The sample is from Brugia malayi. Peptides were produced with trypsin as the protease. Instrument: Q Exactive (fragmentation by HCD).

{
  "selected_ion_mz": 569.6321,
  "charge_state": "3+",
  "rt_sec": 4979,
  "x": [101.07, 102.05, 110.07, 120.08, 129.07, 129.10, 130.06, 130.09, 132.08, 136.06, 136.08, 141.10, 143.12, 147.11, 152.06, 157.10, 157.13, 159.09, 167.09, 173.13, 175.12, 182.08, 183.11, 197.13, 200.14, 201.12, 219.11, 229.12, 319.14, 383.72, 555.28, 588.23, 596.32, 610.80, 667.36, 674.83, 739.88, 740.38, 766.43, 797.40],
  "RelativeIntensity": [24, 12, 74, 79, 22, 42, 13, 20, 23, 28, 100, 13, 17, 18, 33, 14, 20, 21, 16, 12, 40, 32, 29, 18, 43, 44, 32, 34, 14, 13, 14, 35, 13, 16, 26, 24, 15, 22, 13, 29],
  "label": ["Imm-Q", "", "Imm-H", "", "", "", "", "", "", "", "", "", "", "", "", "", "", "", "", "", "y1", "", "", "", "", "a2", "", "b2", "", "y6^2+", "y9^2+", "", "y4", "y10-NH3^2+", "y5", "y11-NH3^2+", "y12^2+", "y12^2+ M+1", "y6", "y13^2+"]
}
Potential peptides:
1. IDIQQLDDVANH[+57.0215]LR	more likely than not
Precursor neutral mass: 1705.874 Da